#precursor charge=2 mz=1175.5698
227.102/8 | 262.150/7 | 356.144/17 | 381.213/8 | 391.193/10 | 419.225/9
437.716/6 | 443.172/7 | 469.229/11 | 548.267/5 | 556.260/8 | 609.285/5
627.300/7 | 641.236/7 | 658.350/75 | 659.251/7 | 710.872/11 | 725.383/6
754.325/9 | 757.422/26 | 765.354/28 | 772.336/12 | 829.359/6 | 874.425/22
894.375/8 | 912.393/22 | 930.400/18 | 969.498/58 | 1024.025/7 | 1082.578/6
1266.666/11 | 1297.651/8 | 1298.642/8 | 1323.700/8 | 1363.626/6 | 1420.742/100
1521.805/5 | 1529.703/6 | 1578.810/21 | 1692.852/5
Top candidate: SESPEELGTPGPSLPDVPGIESR, confident, 99%
Modifications: none; Formula: C100H160N26O39; Theoretical neutral mass: 2349.1336 Da; From protein: Reticulon-1 (RTN1, Q16799); Protein positions: 137-159; Order taken from the database: S1-S3, P4-E6, P12-S13, P15-D16, P18-I20, S22-R23
What each peak is:
262.150	y2
391.193	y3
658.350	y6
757.422	y7
969.498	y9
1082.578	y10
1266.666	y12
1323.700	y13
1420.742	y14
710.872	y14(2+)
1578.810	y16
1024.025	y20(2+)
659.251	b6
772.336	b7
829.359	b8
930.400	b9
641.236	b6-18
754.325	b7-18
912.393	b9-18
1363.626	b14-18
227.102	PE internal
356.144	PEE internal
469.229	PEEL internal
627.300	PEELGT internal

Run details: Organism(s): Homo sapiens. Fragmentation used: HCD.